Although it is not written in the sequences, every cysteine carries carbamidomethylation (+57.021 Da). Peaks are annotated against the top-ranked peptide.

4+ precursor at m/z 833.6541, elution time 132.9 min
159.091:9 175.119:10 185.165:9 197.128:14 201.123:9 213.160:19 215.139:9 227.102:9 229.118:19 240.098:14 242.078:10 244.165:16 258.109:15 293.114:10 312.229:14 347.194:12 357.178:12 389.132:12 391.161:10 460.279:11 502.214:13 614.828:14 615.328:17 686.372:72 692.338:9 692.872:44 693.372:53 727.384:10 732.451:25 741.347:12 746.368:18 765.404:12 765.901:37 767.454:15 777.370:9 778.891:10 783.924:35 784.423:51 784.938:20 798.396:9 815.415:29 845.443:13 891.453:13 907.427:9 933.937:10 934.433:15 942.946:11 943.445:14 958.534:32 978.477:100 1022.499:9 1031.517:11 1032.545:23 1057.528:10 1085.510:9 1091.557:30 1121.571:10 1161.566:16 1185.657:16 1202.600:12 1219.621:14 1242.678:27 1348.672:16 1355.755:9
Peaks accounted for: y8 at 978.477, y6 at 686.372, y9 at 1091.557, y7 at 815.415, y11 at 1348.672, b19-17^2 at 934.433, b19^2 isotope at 943.445, y10 at 1219.621, b5 at 502.214, y24^3 at 891.453, b4 at 389.132, y3 at 347.194, b8-18 at 741.347, int(EVQ) at 357.178, y10-17 at 1202.600, y4 at 460.279, b19^2 at 942.946, b19-18^2 at 933.937, b3-18 at 242.078, y7-17 at 798.396, b18^2 at 907.427
ID: GSDELGTVGSGNHFVEVQAVEQIYEPEIAEK - 0.90
Matched intensity: 37%
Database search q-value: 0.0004
From protein: tRNA-splicing ligase RtcB (rtcB, O66450)
Residues: 193-223
Stretches of unproven order: G1-E4, G6-T7, V8-Q18, P26-E27, A29-K31
Likely co-fragmented peptide: VLVLGGGIGGTEAAIALR, charge 2, m/z 833.99; its peaks: y1 at 175.119, b2 at 213.160, b3 at 312.229, y10 at 958.534, y13 at 1185.657, y14 at 1242.678

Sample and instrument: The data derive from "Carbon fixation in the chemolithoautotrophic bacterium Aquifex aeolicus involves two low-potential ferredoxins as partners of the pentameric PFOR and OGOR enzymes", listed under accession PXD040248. The sample is from Aquifex aeolicus. The sample: strain: VF5; material: cells; medium: SME mineral medium with thiosulfate under H2/CO2; time: late exponential phase; extract: total protein extract (5% SDS), S-Trap digestion. The protease used was trypsin. Run on Q Exactive, fragmented with HCD.